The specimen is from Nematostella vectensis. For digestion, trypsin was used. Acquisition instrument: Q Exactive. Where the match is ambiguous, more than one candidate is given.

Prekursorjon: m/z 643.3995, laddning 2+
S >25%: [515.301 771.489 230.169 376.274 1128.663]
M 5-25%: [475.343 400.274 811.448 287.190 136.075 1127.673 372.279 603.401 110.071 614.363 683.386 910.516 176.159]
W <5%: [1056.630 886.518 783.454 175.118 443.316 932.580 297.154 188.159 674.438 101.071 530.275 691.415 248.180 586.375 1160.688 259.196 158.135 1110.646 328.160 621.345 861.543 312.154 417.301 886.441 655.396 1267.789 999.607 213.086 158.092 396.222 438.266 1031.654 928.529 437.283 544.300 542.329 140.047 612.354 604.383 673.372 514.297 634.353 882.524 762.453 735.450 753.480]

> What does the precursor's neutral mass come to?
Computed: 1284.784 Da. Method: (m/z − 1.00728) × 2.

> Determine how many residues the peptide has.
A total of 8 residues.

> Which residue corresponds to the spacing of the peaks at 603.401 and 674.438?
Taking the difference yields 71.037, in agreement with alanine (A), residue mass 71.037.

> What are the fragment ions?
376.27 → y1 +K(+229.16)
475.34 → y2 +V
603.40 → y3 +Q
674.44 → y4 +A
771.49 → y5 +P
886.52 → y6 +D
999.61 → y7 +L
287.19 → b1 +(+229.16)-G
400.27 → b2 +L
515.30 → b3 +D
612.35 → b4 +P
683.39 → b5 +A
811.45 → b6 +Q
910.52 → b7 +V
586.38 → y3-NH3
259.20 → a1
372.28 → a2
655.40 → a5
783.45 → a6
882.52 → a7
213.09 → int. DP
297.15 → int. PAQ
396.22 → int. PAQV
101.07 → imm(Q)
230.17 → intact tag

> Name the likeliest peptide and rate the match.
1. (+229.16)-GLDPAQVK(+229.16) - almost certain, 99%

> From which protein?
Calcium-transporting ATPase (NEMVEDRAFT_v1g160437, A7RM93), residues 23 to 30.

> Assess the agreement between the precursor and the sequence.
That is an error of +2.9 ppm, since the calculated m/z is 643.3976.